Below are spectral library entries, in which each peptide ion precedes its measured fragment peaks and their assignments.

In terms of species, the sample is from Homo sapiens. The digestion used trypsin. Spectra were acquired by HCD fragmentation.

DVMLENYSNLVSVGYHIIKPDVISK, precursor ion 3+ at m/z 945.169
104.053	307	imm M
120.081	55	?
133.061	283	?
136.076	95	imm Y
147.113	60	y1
187.108	548	a2
204.098	115	?
210.026	52	?
215.103	980	b2
215.139	56	y4-NH3++
217.137	262	ML-CO internal
234.145	60	y2
243.134	118	LE internal
245.132	152	ML internal
275.135	141	?
301.121	247	?
341.146	100	?
346.143	832	b3
374.174	124	MLE internal
446.298	113	y4
459.227	237	b4
588.270	133	b5
658.377	318	y6
685.395	156	y12++
692.284	100	?
733.806	182	?
734.930	122	y13++
743.311	52	?
766.236	104	?
778.447	387	y14++
778.948	466	y14++ 13C
786.473	209	y7
790.345	124	?
824.447	95	?
827.982	206	y15++
828.483	311	y15++ 13C
865.375	170	b7
868.459	141	?
874.132	161	?
878.433	100	?
884.521	104	y16++
885.025	195	y16++ 13C
899.555	122	y8
941.545	283	y17++
985.060	999	y18++
1012.638	59	y9
1066.593	347	y19++
1067.093	588	y19++ 13C
1115.099	109	y20-NH3++
1123.614	837	y20++
1126.459	99	?
1149.702	96	y10
1170.611	51	?
1179.125	126	y21-H2O++
1179.626	250	y21-NH3++
1188.134	850	y21++
1194.117	152	?
1236.659	143	?
1244.677	372	y22++
1245.178	671	y22++ 13C
1310.191	131	y23++
1369.785	267	y12
1467.603	59	?
1555.890	171	y14
Confidence: 99%

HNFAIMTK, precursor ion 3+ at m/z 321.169
110.072	468	imm H
112.077	18	?
120.082	245	imm F
120.089	15	?
129.103	362	y1-H2O
129.112	19	?
130.087	262	y1-NH3
147.114	447	y1
149.024	150	?
156.139	21	?
160.080	170	?
169.134	100	?
185.129	18	AI internal
187.109	15	?
196.967	53	?
205.102	129	MT-CO internal
207.088	123	?
212.141	28	?
213.125	18	?
217.138	108	IM-CO internal
224.115	27	a2
230.013	76	?
230.151	192	y2-H2O
231.021	13	?
231.136	17	y2-NH3
233.097	93	MT internal
234.100	96	b2-H2O
234.174	13	?
235.083	107	b2-NH3
238.122	158	?
240.135	17	?
241.989	20	?
245.133	33	IM internal
248.162	752	y2
252.110	759	b2
256.004	17	?
257.985	16	?
258.146	27	?
262.119	28	NF internal
303.916	13	?
333.158	28	NFA internal
336.147	19	?
346.180	14	IMT internal
353.174	21	?
361.195	96	y3-H2O
364.143	16	?
371.186	23	a3
379.203	649	y3
381.169	952	b3-H2O
383.169	18	?
399.180	999	b3
425.197	30	?
442.223	89	a4
452.208	22	b4-H2O
453.193	31	b4-NH3
463.270	14	?
470.218	725	b4
492.288	193	y4
501.085	13	?
528.302	13	?
539.049	15	?
583.301	57	b5
683.761	17	?
806.590	17	?
Confidence: 99%

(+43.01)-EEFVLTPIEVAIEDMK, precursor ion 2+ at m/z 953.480
120.081	137	imm F
129.102	74	y1-H2O
136.076	53	?
143.466	42	?
159.092	46	?
173.056	569	b1
183.149	94	?
185.959	54	?
215.140	45	LT internal
219.148	45	?
231.113	64	?
249.123	44	EF-CO internal
277.119	71	EF internal
278.154	146	y2
294.181	41	LTP-H2O internal
302.099	999	b2
312.193	65	LTP internal
335.775	42	?
340.188	225	PIE internal
393.182	79	y3
395.006	44	?
411.227	46	?
415.820	62	?
421.171	205	a3
435.232	42	?
439.254	185	PIEV internal
440.317	43	?
441.235	69	TPIE internal
449.167	986	b3
449.393	41	?
510.293	260	PIEVA internal
522.224	165	y4
548.237	293	b4
593.332	67	?
611.342	160	?
623.381	111	PIEVAI internal
635.305	180	y5
635.381	57	?
677.298	49	?
679.765	44	?
706.347	205	y6
710.639	68	?
724.428	63	?
735.461	43	?
739.374	42	?
805.419	132	y7
821.586	48	?
867.458	114	y15++
934.461	50	y8
951.079	49	?
978.094	42	?
1109.626	44	?
1144.592	452	y10
1156.237	50	?
1236.280	48	?
1245.643	164	y11
1254.280	47	?
1285.407	48	?
1358.724	175	y12
1451.934	44	?
1457.813	64	?
1472.470	67	?
1603.359	65	?
1879.226	46	?
Confidence: 99%

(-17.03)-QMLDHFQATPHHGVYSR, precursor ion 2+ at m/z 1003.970
129.102	82	?
147.113	60	?
175.119	165	y1
216.097	68	?
244.166	258	?
253.093	84	DH internal
285.133	68	HF internal
345.213	86	?
425.214	122	y3
477.243	88	?
576.307	60	?
577.317	111	?
580.255	333	a5
581.299	291	y5
608.250	544	b5
689.388	70	?
700.340	65	y12++
709.317	82	?
718.365	324	y6
727.322	157	a6
741.409	372	?
755.319	239	b6
760.375	98	?
764.392	78	?
764.904	126	?
765.384	93	?
768.877	539	y13++
788.472	115	?
817.419	74	?
855.405	94	?
883.374	350	b7
901.550	132	?
909.965	86	?
918.471	162	?
918.969	245	?
941.957	67	?
950.473	200	?
952.476	963	y8
954.418	271	b8
979.499	786	?
982.470	92	?
986.461	90	?
990.563	62	?
994.963	294	parent-H2O++
995.464	437	parent-NH3++
1009.479	64	?
1016.575	105	?
1037.449	193	b9-H2O
1038.437	119	b9-NH3
1053.523	277	y9
1055.462	154	b9
1124.560	323	y10
1128.615	61	?
1153.626	83	?
1235.589	75	y11-NH3
1252.626	310	y11
1289.585	79	b11
1290.565	105	?
1364.647	65	?
1379.727	91	?
1399.687	263	y12
1426.626	75	b12
1475.768	86	?
1481.812	999	?
Confidence: 99%